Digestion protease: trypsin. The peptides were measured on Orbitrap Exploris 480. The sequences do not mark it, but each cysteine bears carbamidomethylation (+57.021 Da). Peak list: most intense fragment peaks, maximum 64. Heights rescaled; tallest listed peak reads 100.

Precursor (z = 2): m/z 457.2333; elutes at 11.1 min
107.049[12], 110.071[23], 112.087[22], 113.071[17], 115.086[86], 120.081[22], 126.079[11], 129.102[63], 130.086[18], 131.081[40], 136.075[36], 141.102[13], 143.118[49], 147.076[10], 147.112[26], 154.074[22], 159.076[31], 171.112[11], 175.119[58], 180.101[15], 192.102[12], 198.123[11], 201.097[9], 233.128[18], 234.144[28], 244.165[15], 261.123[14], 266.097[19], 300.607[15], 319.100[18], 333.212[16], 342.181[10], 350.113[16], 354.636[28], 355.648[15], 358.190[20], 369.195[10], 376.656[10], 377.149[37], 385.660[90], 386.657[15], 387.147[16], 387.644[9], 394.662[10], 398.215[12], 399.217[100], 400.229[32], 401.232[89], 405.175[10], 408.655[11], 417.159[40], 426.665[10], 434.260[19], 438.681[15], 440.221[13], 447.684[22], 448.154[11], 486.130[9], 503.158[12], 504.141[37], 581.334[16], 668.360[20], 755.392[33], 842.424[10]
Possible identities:
1. ASSSFTVSK, probability 99%
Chemical formula: C39H64N10O15
Precursor error: -3.5 ppm
Explained intensity: 23%
Backbone bonds with an ion: 8 of 8
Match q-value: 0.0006
Order not fixed by the main ion series: none
Fragment assignments:
| m/z | ion |
|---|---|
| 147.112 | y1 |
| 234.144 | y2 |
| 333.212 | y3 |
| 434.260 | y4 |
| 581.334 | y5 |
| 668.360 | y6 |
| 755.392 | y7 |
| 842.424 | y8 |
| 159.076 | b2 |
| 129.102 | y1-H2O |
| 130.086 | y1-NH3 |
| 369.195 | y7-H2O 2+ |
| 131.081 | a2 |
| 120.081 | Imm-F |